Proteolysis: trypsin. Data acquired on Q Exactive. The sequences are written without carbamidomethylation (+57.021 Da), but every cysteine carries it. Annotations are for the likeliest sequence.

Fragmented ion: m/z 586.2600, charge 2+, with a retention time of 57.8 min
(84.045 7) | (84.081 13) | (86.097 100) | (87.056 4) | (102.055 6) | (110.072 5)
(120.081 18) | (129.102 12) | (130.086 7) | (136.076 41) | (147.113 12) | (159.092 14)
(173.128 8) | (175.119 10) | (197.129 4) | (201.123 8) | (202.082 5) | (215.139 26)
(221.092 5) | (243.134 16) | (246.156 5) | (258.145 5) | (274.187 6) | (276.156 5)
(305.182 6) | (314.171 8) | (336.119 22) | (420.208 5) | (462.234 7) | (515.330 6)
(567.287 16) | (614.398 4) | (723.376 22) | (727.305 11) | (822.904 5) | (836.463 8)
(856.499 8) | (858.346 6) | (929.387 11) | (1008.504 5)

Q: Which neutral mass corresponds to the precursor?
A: (m/z − 1.00728) × 2 = 1170.505 Da.

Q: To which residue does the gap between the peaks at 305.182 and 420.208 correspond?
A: The distance between the peaks is 115.026, which fits the residue mass of aspartate (D), 115.027.

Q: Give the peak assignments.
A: y1 = 147.113; y3 = 305.182; y4 = 420.208; y6 = 727.305; y7 = 858.346; y8 = 929.387; b2 = 243.134; b3 = 314.171; y1-H2O = 129.102; y1-NH3 = 130.086; a2 = 215.139; Imm-E-H2O = 84.045; Imm-K-NH3 = 84.081; Imm-L/I = 86.097; Imm-E = 102.055; Imm-F = 120.081

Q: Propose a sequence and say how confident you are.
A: LEAMCFDGTK, 99%

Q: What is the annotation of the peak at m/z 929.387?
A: At m/z 929.387: y8, corresponding to the last 8 residues (AMCFDGTK), charge 1+.

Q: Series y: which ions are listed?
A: y1, y3, y4, y6, y7 and y8.